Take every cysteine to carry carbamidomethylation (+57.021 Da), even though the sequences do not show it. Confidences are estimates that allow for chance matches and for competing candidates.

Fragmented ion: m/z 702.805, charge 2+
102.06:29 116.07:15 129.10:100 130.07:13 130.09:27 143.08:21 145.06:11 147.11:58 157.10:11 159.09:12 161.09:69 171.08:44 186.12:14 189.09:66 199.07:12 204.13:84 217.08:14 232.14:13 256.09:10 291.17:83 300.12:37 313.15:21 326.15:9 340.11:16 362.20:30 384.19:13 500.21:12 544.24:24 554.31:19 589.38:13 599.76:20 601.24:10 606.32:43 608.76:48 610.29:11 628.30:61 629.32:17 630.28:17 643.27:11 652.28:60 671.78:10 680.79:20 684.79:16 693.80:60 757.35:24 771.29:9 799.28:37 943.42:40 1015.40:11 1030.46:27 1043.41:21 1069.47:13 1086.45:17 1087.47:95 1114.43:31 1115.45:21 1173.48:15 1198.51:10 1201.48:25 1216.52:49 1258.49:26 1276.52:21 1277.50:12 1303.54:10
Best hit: TSEGSWEPFASGK with a sodium ion in place of a proton (+21.982 Da); the site is not settled
Probability correct: 90%
Organism: Mus musculus; Precursor neutral mass: 1403.595 Da
Annotation: [(102.06, "Imm-E"), (129.10, "y1-18"), (130.09, "y1-17"), (145.06, "internal GS"), (147.11, "y1"), (159.09, "Imm-W"), (161.09, "a2"), (171.08, "b2-18"), (186.12, "y2-18"), (189.09, "b2"), (199.07, "internal SE-18"), (204.13, "y2"), (217.08, "internal SE"), (291.17, "y3"), (300.12, "b3-18"), (362.20, "y4"), (544.24, "y10^2+"), (599.76, "y11-18^2+"), (606.32, "y6"), (608.76, "y11^2+"), (643.27, "y12-18^2+"), (652.28, "y12^2+"), (693.80, "precursor-18^2+"), (757.35, "y7"), (771.29, "a7"), (799.28, "b7"), (943.42, "y8"), (1015.40, "a9"), (1030.46, "y9"), (1043.41, "b9"), (1069.47, "y10-18"), (1086.45, "a10"), (1087.47, "y10"), (1114.43, "b10"), (1173.48, "a11"), (1198.51, "y11-18"), (1201.48, "b11"), (1216.52, "y11"), (1258.49, "b12"), (1303.54, "y12")]

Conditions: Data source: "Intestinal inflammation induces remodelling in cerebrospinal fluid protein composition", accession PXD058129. The sample was sourced from Mus musculus. The digestion used trypsin. The peptides were measured on Q Exactive.